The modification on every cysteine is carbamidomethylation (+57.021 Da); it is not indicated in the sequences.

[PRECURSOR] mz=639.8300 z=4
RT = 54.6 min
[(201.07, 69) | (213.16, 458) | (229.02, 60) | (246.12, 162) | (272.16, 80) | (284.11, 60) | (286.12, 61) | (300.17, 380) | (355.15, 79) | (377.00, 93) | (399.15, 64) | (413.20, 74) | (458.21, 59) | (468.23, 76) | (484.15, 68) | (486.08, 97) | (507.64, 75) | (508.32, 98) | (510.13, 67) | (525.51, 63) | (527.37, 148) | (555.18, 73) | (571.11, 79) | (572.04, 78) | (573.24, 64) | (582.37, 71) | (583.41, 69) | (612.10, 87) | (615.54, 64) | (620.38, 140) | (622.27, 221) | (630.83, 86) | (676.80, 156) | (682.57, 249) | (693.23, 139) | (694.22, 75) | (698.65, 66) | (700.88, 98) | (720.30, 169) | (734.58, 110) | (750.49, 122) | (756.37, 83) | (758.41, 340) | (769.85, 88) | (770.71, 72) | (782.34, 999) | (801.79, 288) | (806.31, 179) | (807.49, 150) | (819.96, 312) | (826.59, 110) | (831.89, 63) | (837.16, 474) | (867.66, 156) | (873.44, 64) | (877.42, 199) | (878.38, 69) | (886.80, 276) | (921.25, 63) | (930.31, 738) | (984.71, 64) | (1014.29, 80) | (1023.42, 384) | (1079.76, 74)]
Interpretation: VLADLWSVASKDEQHAIANMMVK (confident)
Mods: none; Elemental formula: C112H182N30O34S2; Backbone bonds with an ion: 14 of 22; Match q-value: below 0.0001; From protein: Uncharacterized protein YmfJ (ymfJ, O31768); Position in protein: 55-77
Labelled peaks: y2 (246.12), y5 (622.27), y6 (693.23), y7 (806.31), y8 (877.42), y14++ (801.79), y15++ (837.16), y16++ (886.80), y17++ (930.31), y17+++ (620.38), y18++ (1023.42), y18+++ (682.57), y19++ (1079.76), y19+++ (720.30), y21+++ (782.34), y22+++ (819.96), b2 (213.16), b3 (284.11), b4 (399.15), y2-NH3 (229.02), y6 isotope (694.22), y8 isotope (878.38)

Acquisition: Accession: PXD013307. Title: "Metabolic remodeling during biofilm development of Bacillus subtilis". The sample was taken from Bacillus subtilis subsp. subtilis NCIB 3610 = ATCC 6051 = DSM 10. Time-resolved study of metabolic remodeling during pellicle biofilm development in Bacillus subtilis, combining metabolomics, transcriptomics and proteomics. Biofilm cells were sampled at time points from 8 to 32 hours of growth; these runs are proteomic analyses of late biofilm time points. Conditions of this sample: strain: NCIB 3610; material: pellicle biofilm cells; time: 32 h. Peptides were generated by digestion with trypsin. The experiment used HCD for fragmentation. Fragments were measured at unit resolution, so match them within 0.5 m/z.